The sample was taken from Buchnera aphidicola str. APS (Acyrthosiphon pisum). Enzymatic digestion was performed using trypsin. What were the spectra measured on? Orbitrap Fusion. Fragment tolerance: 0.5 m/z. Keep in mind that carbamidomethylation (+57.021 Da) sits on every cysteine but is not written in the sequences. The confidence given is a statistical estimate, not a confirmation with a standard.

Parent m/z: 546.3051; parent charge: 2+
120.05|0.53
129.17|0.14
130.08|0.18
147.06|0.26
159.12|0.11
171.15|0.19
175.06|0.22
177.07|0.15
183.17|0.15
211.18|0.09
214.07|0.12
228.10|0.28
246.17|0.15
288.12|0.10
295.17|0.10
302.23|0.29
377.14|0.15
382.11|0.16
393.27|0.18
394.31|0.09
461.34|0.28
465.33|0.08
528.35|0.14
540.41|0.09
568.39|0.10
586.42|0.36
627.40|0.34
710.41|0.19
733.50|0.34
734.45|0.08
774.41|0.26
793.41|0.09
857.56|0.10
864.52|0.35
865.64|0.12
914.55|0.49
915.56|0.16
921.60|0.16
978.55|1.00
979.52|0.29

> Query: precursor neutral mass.
(m/z − 1.00728) × 2 = 1090.596 Da.

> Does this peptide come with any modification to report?
No, nothing to report.

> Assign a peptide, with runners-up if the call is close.
INMFANILR
Assignment confidence: 99%

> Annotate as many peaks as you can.
mz,ion
175.06,y1
288.12,y2
586.42,y5
733.50,y6
864.52,y7
978.55,y8
228.10,b2
568.39,y5-H2O
211.18,b2-NH3
120.05,imm F
734.45,y6 13C
865.64,y7 13C
979.52,y8 13C